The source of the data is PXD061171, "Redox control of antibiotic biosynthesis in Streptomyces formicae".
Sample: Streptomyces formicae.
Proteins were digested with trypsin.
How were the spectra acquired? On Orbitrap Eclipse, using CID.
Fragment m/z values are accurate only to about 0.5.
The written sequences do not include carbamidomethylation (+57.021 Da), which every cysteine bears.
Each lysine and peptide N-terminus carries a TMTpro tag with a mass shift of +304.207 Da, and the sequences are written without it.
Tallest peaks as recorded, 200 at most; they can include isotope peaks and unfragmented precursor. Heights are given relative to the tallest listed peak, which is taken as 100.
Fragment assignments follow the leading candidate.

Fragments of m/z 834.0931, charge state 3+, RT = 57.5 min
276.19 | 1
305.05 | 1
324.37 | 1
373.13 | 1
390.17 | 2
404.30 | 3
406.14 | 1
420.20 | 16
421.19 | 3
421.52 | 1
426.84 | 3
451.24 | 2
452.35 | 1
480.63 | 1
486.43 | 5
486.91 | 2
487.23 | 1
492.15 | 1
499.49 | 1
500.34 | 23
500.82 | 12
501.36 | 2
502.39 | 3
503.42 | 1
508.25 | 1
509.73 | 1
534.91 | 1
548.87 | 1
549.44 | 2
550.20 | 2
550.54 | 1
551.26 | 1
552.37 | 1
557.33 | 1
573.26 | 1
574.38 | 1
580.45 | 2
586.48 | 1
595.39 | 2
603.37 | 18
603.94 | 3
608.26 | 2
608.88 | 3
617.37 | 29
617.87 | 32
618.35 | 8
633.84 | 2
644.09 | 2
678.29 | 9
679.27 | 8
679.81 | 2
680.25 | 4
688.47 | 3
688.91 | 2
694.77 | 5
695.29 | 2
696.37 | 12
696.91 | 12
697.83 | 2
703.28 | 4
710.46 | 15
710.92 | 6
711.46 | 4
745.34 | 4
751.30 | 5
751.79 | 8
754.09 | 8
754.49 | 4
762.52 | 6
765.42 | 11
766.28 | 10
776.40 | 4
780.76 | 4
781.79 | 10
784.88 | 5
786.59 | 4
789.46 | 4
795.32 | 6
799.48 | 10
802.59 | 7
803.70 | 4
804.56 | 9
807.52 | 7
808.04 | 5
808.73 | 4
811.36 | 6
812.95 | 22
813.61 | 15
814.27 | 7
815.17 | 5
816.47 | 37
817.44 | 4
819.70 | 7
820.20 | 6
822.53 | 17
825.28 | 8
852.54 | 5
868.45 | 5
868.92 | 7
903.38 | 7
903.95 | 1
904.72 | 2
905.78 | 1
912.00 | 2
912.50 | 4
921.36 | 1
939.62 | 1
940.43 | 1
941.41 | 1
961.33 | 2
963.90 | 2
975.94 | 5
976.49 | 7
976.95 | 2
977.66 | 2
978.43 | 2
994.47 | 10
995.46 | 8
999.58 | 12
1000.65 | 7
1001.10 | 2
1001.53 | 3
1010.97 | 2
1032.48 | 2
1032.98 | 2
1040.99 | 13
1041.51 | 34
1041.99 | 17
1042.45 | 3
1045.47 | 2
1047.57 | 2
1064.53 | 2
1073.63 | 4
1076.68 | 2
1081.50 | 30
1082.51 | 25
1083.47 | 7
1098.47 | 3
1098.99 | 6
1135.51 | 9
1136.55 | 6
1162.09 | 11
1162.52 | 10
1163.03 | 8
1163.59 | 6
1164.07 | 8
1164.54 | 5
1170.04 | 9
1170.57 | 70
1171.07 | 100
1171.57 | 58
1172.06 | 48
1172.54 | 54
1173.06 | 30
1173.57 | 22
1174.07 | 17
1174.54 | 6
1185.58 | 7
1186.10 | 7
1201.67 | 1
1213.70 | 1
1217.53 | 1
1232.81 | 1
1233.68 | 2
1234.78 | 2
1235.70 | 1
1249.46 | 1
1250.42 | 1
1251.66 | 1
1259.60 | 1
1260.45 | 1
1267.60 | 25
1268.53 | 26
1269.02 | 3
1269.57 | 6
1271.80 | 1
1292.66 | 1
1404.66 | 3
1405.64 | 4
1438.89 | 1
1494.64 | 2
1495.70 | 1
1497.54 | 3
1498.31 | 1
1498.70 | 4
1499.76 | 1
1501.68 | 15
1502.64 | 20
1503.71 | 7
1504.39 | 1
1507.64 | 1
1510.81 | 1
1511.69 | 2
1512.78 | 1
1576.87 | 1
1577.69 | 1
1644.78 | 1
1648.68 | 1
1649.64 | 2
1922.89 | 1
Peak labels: 550.20 = y4, 678.29 = y6 +GA, 765.42 = y7 +S, 994.47 = y9 +TQ, 1081.50 = y10 +S, 1267.60 = y11 +W, 1404.66 = y12 +H, 1501.68 = y13 +P, 751.79 = y13 2+, 1041.51 = y15 2+ +KF, 420.20 = b1 +D, 852.54 = b2 +K, 999.58 = b3 +F, 500.34 = b3 2+, 617.37 = b5 2+ +PH, 710.46 = b6 2+ +W, 804.56 = b8 2+ +ST, 868.45 = b9 2+ +Q, 912.00 = b10 2+ +S, 1164.07 = b15 2+, 603.37 = y5-H2O, 421.19 = b1 iso1, 1000.65 = b3 iso1, 1082.51 = y10 iso1, 1405.64 = y12 iso1
Ranking:
#1 DKFPHWSTQSGACNTR (0.99)
PTMs: only the fixed ones; Molecular formula: C96[13C]14H168N28[15N]4O32S; Mass error: +0.0 ppm; Explained intensity: 22%; Cleavages seen: 12 of 15; From protein: Putative secreted protein (KY5_2415, A0A291Q7G2); Residues: 65-80; Protein's organism: Streptomyces formicae; Precursor neutral mass: 2499.257 Da